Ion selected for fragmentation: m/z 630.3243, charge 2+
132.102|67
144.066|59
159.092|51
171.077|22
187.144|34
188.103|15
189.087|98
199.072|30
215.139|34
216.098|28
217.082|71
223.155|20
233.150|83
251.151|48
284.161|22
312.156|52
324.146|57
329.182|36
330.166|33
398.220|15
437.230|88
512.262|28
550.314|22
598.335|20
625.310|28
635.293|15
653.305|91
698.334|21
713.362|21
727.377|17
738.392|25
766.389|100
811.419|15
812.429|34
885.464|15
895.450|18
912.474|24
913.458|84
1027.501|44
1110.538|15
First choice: DTLWHLFNTL
Reliability: 99%
Next best: -
Modifications: none | Molecular formula: C60H86N14O16 | Mass error: -0.5 ppm | Explained intensity: 84% | Species: Homo sapiens | Neutral mass: 1258.634 Da | Peptide ends: one end was not made by the enzyme | Order not fixed by the main ion series: D1-T2, W4-H5
Ions assigned: 132.102: y1, 159.092: imm W, 188.103: NT-28 internal, 189.087: a2, 199.072: b2-18, 215.139: y2-18, 216.098: NT internal, 217.082: b2, 223.155: HL-28 internal, 233.150: y2, 251.151: HL internal, 312.156: b3-18, 324.146: WH internal, 329.182: y3-18, 330.166: b3, 398.220: HLF internal, 437.230: LWH internal, 512.262: HLFN internal, 550.314: LWHL internal, 625.310: a5, 635.293: b5-18, 653.305: b5, 727.377: y6-17, 738.392: a6, 766.389: b6, 885.464: a7, 895.450: b7-18, 912.474: y7-18, 913.458: b7, 1027.501: b8, 1110.538: b9-18

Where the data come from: Organism of origin: Homo sapiens. The sample: strain: HEK293; material: immunoprecipitated MAVS protein gel band; genotype: MAVS overexpression (plasmid transfection); time: 24 h after transfection; extract: MAVS immunoprecipitation, in-gel trypsin digest. Protein cleavage by trypsin. The spectra come from Orbitrap Exploris 480, and fragmentation was by HCD.